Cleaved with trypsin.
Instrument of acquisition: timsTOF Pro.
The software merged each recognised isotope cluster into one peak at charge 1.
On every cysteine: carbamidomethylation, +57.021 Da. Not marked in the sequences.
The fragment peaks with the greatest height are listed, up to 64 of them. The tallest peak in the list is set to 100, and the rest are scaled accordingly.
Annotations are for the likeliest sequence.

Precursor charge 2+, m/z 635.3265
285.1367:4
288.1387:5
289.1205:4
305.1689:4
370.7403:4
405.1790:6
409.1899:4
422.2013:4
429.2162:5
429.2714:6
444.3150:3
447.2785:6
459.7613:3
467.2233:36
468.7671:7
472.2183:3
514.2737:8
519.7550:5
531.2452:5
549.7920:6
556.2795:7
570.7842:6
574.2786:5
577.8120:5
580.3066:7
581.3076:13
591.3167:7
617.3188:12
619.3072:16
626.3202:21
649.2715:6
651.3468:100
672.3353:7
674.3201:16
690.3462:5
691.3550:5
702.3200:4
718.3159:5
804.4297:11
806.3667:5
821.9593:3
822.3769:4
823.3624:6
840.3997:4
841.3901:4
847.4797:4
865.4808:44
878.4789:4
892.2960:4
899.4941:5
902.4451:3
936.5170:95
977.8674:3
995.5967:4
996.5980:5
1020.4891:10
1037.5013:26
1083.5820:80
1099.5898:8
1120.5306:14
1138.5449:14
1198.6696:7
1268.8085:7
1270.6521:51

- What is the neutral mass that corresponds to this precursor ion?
  1268.638 Da, where the mass equals 2 times (m/z − 1.00728).

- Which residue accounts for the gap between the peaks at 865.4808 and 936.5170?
  Subtraction gives 71.0362, which matches the residue mass of alanine (A) (71.0371).

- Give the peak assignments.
  467.2233 (y3) | 580.3066 (y4) | 651.3468 (y5) | 865.4808 (y6) | 936.5170 (y7) | 468.7671 (y7++) | 1083.5820 (y8) | 577.8120 (y9++) | 405.1790 (b4) | 619.3072 (b5) | 690.3462 (b6) | 847.4797 (y6-H2O) | 459.7613 (y7-H2O++) | 672.3353 (b6-H2O) | 591.3167 (a5) | 626.3202 (precursor-H2O++)

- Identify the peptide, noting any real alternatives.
  1. DAFAK[+86.0368]AIYER (0.90)

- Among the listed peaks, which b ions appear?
  b4, b5 and b6.

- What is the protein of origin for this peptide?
  Unconventional myosin-Id (Myo1d, Q5SYD0), residues 341 to 350.